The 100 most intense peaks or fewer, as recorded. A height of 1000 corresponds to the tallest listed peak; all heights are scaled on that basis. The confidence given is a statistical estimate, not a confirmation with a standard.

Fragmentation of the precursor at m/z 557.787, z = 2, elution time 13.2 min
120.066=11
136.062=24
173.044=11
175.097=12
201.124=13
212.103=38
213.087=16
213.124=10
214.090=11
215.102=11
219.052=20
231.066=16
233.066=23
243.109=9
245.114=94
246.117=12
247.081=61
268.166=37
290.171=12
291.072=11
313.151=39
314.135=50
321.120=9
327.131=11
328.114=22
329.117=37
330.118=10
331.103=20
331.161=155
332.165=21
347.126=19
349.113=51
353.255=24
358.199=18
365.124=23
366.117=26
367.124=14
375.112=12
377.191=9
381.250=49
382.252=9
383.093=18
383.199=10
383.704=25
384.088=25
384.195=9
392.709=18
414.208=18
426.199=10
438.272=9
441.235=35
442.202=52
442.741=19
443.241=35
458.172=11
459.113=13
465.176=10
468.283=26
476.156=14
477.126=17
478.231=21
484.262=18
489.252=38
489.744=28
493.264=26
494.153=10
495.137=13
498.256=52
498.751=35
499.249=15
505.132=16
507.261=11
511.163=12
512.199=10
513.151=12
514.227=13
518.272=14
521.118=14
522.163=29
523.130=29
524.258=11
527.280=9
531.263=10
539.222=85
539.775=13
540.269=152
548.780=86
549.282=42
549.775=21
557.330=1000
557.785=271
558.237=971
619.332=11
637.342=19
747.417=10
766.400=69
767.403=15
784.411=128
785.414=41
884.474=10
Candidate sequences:
* ETHRLFPNT, 99%
Molecular formula: C49H75N15O15; Monoisotopic mass: 1113.5567 Da; Explained intensity: 28%; Bonds covered: 8 of 8; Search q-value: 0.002; Protein match: Lysosomal acid glucosylceramidase (GBA1, P04062); Taxon: Homo sapiens; Measured neutral mass: 1113.559 Da
Peak identities: 120.07 = y1; 331.16 = y3; 478.23 = y4; 747.42 = y6; 884.47 = y7; 442.74 = y7 2+; 493.26 = y8 2+; 524.26 = b4; 637.34 = b5; 784.41 = b6; 392.71 = b6 2+; 441.24 = b7 2+; 498.26 = b8 2+; 313.15 = y3-H2O; 314.14 = y3-NH3; 484.26 = y8-H2O 2+; 213.09 = b2-H2O; 619.33 = b5-H2O; 766.40 = b6-H2O; 383.70 = b6-H2O 2+; 384.20 = b6-NH3 2+; 489.25 = b8-H2O 2+; 489.74 = b8-NH3 2+; 548.78 = precursor-H2O 2+; 557.79 = precursor 2+; 332.17 = y3 iso1; 498.75 = b8 2+ iso1; 499.25 = b8 2+ iso2; 549.28 = precursor-H2O 2+ iso1; 549.78 = precursor-H2O 2+ iso2; 767.40 = b6-H2O iso1; 785.41 = b6 iso1

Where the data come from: Sample source (organism): Homo sapiens. Conditions of this sample: strain: A375; material: melanoma cells; extract: MHC class I immunopeptides (mild acid elution); method: Orbitrap Astral, data dependent acquisition. Undigested sample; no protease applied. Ions fragmented via HCD.